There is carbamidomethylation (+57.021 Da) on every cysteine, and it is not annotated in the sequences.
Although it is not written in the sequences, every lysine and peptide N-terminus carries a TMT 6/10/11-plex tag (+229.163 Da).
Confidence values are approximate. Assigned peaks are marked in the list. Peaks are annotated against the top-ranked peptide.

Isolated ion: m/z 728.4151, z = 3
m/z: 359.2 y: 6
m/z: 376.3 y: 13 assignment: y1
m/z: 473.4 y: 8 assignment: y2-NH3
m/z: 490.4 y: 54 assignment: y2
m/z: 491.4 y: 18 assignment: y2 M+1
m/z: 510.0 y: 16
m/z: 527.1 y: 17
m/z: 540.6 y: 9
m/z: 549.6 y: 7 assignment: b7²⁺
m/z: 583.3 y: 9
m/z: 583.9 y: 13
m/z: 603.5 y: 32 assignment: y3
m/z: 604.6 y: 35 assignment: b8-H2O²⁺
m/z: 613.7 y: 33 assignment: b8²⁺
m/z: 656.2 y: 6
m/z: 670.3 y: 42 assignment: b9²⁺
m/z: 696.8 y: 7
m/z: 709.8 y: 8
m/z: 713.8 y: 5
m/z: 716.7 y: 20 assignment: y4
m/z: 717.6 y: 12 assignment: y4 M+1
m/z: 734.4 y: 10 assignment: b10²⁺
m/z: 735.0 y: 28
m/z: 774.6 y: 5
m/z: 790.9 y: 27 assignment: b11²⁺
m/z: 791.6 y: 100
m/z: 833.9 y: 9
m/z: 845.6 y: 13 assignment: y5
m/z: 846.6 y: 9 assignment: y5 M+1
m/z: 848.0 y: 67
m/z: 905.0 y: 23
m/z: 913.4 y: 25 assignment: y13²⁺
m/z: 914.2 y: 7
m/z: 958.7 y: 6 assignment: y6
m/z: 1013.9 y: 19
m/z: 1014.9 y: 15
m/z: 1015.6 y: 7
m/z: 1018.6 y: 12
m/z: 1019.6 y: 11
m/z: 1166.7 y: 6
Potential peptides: {"QVHECLTQLELINK": 0.99}
Mods: only the fixed ones
Molecular formula: C90[13C]8H165N23[15N]2O28S
Monoisotopic mass: 2182.2186 Da
Mass error: +2.2 ppm
Intensity explained: 47%
Bonds covered: 8 of 13
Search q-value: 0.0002
Source protein: Nesprin-1 (SYNE1, Q8NF91)
Species: Homo sapiens
Order not fixed by the main ion series: V2-T7

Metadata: The analysed material came from Homo sapiens. The sample: run type: fraction series; strain: Jurkat; material: cells; health: T-cell acute lymphoblastic leukemia cell line; time: 4 hours; tmt channels: vehicle (DMSO) x3, ALV1 1 µM, ALV2 1 µM; fraction: 17. Digestion of the proteins employed trypsin. Fragmentation: CID; instrument: Orbitrap Fusion Lumos. Fragment m/z values are accurate only to about 0.5.